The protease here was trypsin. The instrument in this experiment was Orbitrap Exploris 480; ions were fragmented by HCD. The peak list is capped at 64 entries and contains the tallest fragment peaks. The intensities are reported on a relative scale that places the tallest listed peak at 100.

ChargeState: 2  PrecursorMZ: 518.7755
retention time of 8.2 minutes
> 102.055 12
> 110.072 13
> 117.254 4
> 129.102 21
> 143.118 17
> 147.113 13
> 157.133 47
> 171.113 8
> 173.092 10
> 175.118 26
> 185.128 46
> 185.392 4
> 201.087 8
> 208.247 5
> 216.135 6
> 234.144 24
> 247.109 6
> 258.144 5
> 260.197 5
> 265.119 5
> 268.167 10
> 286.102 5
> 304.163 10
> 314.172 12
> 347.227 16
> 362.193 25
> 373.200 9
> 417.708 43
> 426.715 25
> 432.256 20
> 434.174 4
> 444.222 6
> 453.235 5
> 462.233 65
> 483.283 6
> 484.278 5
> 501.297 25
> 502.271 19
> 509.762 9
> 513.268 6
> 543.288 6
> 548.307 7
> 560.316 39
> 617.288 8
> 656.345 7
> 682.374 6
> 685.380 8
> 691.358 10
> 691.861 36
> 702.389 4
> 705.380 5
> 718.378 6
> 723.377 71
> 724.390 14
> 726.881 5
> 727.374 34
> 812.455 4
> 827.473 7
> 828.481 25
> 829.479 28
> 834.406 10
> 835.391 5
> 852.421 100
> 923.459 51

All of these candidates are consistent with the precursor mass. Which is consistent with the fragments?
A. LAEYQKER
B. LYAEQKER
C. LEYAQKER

Choice A (LAEYQKER).

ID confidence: very strong
Fragment assignments: {"imm E": 102.055, "a2": 157.133, "internal-AE-CO": 173.092, "y1": 175.118, "b2": 185.128, "internal-AE": 201.087, "internal-KE": 258.144, "y2": 304.163, "b3": 314.172, "y5 2+": 362.193, "y6-H2O 2+": 417.708, "y6 2+": 426.715, "y3": 432.256, "y7 2+": 462.233, "y4-NH3": 543.288, "y4": 560.316, "y5": 723.377, "y6-H2O": 834.406, "y6-NH3": 835.391, "y6": 852.421, "y7": 923.459}